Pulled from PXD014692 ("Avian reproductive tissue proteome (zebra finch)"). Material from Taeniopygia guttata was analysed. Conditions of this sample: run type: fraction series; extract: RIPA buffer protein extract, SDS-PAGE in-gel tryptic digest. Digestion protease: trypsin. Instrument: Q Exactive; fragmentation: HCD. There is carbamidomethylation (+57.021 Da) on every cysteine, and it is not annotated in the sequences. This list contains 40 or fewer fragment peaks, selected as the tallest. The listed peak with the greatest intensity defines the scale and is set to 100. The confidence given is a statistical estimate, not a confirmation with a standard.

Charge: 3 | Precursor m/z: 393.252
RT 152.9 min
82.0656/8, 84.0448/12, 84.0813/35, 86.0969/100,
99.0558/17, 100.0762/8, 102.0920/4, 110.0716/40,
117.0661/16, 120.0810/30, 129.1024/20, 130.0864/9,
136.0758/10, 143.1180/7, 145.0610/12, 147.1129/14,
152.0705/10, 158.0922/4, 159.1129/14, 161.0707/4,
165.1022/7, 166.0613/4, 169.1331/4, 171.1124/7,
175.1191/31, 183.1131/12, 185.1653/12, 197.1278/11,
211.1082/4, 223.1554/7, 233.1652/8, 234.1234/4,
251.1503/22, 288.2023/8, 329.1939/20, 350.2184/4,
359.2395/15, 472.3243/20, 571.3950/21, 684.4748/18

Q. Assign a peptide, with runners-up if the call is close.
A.
1) GSVLHLVLALR (confidence 0.99)

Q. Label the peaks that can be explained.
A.
86.0969	Imm-L/I
110.0716	Imm-H
117.0661	a(2)
145.0610	b(2)
158.0922	y(1)-NH3
175.1191	y(1)
223.1554	internal-LH-CO
251.1503	internal-LH
288.2023	y(2)
350.2184	internal-VLH
359.2395	y(3)
472.3243	y(4)
571.3950	y(5)
684.4748	y(6)

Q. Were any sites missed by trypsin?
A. No, none.

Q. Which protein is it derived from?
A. Ubiquitin-like protein NEDD8 (LOC121468783, A0A674H9M7), residues 64 to 74.